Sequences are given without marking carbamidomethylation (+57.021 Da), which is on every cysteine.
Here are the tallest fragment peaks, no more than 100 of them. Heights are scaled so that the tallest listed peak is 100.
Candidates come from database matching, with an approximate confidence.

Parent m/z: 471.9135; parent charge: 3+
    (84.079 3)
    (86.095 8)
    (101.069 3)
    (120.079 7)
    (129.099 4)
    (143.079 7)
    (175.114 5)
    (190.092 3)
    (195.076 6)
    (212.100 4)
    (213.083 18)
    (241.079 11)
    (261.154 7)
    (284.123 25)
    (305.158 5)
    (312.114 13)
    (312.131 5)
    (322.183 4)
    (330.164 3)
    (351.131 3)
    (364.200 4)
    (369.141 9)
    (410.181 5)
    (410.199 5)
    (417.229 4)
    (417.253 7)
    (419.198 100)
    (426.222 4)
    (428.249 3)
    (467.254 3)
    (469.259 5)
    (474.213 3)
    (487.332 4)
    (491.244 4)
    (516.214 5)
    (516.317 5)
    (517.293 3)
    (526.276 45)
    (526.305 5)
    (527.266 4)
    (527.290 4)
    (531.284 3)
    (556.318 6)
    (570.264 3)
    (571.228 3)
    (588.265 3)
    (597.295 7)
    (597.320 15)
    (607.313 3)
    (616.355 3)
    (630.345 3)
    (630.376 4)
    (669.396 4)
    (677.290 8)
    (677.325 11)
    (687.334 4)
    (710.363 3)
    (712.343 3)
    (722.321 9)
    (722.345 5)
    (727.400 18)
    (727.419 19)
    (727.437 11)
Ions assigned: Imm-L/I = 86.095, y2 = 261.154, y4 = 417.253, b5 = 474.213, y5 = 516.317, y10-H2O^2+ = 526.276, b6-NH3 = 571.228, b6 = 588.265, y6 = 630.345, b7 = 687.334, y7 = 727.419
Best candidate: SGSLENVPNVGVNK [99%]
Calculated mass: 1412.7260 Da
Error: -5.1 ppm
Share of listed intensity explained: 20%
Species: Homo sapiens
Residues the ladder does not order: S1-E5, G11-V12, N13-K14

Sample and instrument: The analysed material came from Homo sapiens. Recorded for this sample: material: induced pluripotent stem cells; strain: 32R1-P32. Enzyme used for proteolysis: trypsin. The experiment used TripleTOF 5600 as its mass spectrometer.